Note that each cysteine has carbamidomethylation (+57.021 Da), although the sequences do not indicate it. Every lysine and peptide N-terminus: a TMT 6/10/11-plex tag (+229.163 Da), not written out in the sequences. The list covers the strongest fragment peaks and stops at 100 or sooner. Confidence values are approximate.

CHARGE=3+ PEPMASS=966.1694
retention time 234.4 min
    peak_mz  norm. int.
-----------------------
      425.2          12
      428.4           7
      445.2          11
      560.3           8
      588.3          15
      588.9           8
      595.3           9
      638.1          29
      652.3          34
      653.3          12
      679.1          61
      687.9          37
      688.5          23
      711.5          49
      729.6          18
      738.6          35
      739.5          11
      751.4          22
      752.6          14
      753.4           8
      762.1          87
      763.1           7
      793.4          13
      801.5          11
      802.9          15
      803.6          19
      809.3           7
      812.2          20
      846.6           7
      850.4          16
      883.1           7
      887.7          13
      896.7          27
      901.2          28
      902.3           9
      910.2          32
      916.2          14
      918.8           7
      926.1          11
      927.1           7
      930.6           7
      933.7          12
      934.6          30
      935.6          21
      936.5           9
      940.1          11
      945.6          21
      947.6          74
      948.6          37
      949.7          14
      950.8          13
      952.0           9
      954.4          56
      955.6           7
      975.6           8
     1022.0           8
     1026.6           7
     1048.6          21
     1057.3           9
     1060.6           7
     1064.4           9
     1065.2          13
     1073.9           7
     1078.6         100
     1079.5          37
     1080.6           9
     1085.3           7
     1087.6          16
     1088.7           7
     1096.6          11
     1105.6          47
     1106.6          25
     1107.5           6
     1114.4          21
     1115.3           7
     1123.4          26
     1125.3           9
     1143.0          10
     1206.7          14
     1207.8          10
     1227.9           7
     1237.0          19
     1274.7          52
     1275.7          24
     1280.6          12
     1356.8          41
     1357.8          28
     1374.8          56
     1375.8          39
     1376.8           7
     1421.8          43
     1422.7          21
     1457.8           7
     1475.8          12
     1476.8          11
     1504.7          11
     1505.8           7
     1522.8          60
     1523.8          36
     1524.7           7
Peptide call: SFDVDGLDPVFTPATGTPVVGGLSYR [very high, 99%]
Modified residues: only the fixed ones | Chemical formula: C129[13C]4H203N30[15N]O41 | Monoisotopic mass: 2895.4857 Da | Precursor mass error: +0.2 ppm | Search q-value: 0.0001 | Source protein: Arginase-1 (Arg1, P07824) | Protein positions: 230-255 | Observed mass: 2895.486 Da | Termini: one end was not made by the enzyme | Stretches of unproven order: S1-D5, G6-D8, P9-V10, P13-A14, P18-V19, G22-L23, S24-R26
Fragment matches: 1078.6 b8 | 762.1 b12++ | 947.6 y9 | 1522.8 b12 | 1374.8 y14 | 1274.7 b10 | 711.5 b11++ | 1105.6 y11 | 1421.8 b11 | 1375.8 y14 isotope | 1079.5 b8 isotope | 687.9 y14++ | 948.6 y9 isotope | 1523.8 b12 isotope | 738.6 y15++ | 652.3 y6 | 910.2 y18++ | 896.7 b15++ | 1123.4 b20++ | 1106.6 y11 isotope | 1275.7 b10 isotope | 751.4 y7 | 1422.7 b11 isotope | 1114.4 b20-H2O++ | 1048.6 y10 | 812.2 y16++ | 1237.0 b23++ | 729.6 y15-H2O++ | 850.4 b6 or y8 | 1087.6 y11-H2O | 1206.7 y12 | 916.2 b16-H2O++ | 752.6 y7 isotope | 793.4 b5 | 887.7 b15-H2O++ | 425.2 y3 | 1475.8 y15 | 653.3 y6 isotope | 1476.8 y15 isotope | 1504.7 b12-H2O | 801.5 b13-H2O++ | 1207.8 y12 isotope | 595.3 y5 | 975.6 b17++ | 1060.6 b8-H2O | 1457.8 y15-H2O | 1505.8 b12-H2O isotope | 1088.7 y11-H2O isotope | 930.6 y9-NH3

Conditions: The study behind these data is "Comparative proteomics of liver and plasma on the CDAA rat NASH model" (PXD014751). Organism: Rattus norvegicus. Sample conditions: strain: Han Wistar (RjHan:WI); time: 12 weeks on diet; diet: CDAA and CSAA animals mixed in one TMT plex. Digestion enzyme: trypsin. Instrument: Orbitrap Fusion Lumos; fragmentation: CID. Fragment m/z values are accurate only to about 0.5.